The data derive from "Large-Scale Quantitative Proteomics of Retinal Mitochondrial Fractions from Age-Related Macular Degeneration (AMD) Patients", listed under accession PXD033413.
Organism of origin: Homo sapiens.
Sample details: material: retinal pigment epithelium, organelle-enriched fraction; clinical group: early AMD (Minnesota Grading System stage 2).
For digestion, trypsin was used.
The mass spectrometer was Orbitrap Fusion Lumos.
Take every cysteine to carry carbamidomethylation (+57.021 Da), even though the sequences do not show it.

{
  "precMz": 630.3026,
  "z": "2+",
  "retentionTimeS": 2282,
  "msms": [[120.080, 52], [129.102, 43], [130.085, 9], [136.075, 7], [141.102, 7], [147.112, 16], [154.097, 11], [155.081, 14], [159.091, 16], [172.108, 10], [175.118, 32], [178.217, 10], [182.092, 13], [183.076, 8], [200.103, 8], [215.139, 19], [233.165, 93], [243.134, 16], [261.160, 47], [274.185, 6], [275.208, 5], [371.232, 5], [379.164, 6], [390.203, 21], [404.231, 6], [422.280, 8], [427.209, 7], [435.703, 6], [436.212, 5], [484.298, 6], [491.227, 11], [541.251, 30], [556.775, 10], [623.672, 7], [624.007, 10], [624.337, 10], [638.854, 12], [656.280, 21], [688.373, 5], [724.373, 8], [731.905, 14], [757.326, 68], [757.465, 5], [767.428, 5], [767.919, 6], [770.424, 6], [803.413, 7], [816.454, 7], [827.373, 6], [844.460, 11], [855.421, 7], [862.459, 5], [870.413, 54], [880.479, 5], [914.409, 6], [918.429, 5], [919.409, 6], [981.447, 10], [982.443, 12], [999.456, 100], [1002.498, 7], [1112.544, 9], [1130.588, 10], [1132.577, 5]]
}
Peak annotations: 175.12 (y1), 427.21 (y3), 541.25 (y4), 656.28 (y5), 757.33 (y6), 379.16 (y6++), 870.41 (y7), 435.70 (y7++), 999.46 (y8), 1112.54 (y9), 556.78 (y9++), 261.16 (b2), 390.20 (b3), 981.45 (y8-H2O), 982.44 (y8-NH3), 491.23 (y8-H2O++), 233.17 (a2), 215.14 (int. IT), 243.13 (int. LE), 120.08 (F immonium)
Peptide: FLEITDNHDR
Assignment confidence: confident, 99%
Alternative assignments: -
Molecular formula: C54H82N16O19 | Monoisotopic mass: 1258.5942 Da | Mass error: -2.8 ppm | Bond coverage: 8 of 9 | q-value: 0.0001 | From protein: BTB/POZ domain-containing protein KCTD4 (KCTD4, Q8WVF5) | Protein's organism: Homo sapiens | Observed mass: 1258.591 Da | Specificity: one end was not made by the enzyme | Residues the ladder does not order: H8-D9